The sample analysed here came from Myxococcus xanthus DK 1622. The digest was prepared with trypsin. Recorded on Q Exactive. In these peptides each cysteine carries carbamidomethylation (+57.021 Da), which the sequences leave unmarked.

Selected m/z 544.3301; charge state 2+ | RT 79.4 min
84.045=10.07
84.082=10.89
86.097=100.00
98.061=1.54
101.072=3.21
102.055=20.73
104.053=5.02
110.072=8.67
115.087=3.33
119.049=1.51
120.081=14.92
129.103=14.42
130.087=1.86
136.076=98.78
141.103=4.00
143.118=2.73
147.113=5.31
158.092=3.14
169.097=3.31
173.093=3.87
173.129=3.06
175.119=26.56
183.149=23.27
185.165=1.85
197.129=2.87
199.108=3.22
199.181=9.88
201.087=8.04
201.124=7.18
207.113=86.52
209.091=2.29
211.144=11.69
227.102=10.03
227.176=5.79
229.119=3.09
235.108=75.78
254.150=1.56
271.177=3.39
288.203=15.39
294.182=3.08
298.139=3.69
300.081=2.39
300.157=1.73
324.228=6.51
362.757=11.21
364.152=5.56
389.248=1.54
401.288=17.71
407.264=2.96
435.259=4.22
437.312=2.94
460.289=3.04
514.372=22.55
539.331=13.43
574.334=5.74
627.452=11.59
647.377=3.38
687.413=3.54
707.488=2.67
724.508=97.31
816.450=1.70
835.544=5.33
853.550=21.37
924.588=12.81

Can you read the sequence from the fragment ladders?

Precursor at m/z 544.3301 and 2+, hence neutral mass 1086.646 Da.

y series, C-terminal residue first, counted from water plus a proton (19.018):
y1 175.119: +156.101 = R
y2 288.203: +113.084 = L/I
y3 401.288: +113.085 = L/I
y4 514.372: +113.084 = L/I
y5 627.452: +113.080 = L/I
y6 724.508: +97.056 = P
y7 853.550: +129.042 = E
y8 924.588: +71.038 = A
From the final y ion to the full peptide (MH+): 163.06 = Y

b series from the N-terminal end, starting value H+ (1.007):
b2 235.108: +234.101 = tentatively A + Y, or F + S, or H + P, order unknown
b3 364.152: +129.044 = E

Match = YAEPLLLLR, mass (calc.) = 1086.644 Da. Telling L from I takes more than these masses.

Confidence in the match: 99%
Labelled peaks:
86.10: imm. L/I
136.08: imm. Y
724.51: y6
207.11: a2
235.11: b2
175.12: y1
514.37: y4
853.55: y7
102.06: imm. E
401.29: y3
288.20: y2
924.59: y8
627.45: y5
362.76: y6++
84.05: imm. E-H2O
227.10: internal EP
199.18: internal LL-CO
201.09: internal AE
324.23: internal PLL
227.18: internal LL
364.15: b3
835.54: y7-H2O
173.09: internal AE-CO
298.14: internal AEP
271.18: y2-NH3
199.11: internal EP-CO
158.09: y1-NH3
437.31: internal PLLL
707.49: y6-NH3
209.09: internal EP-H2O
Probable second peptide in the scan: LPPPELPAELNATLR, 3+, precursor 544.31. Ions: b2 211.14, y3 389.25, y4 460.29, y5 574.33, b6 647.38, y6 687.41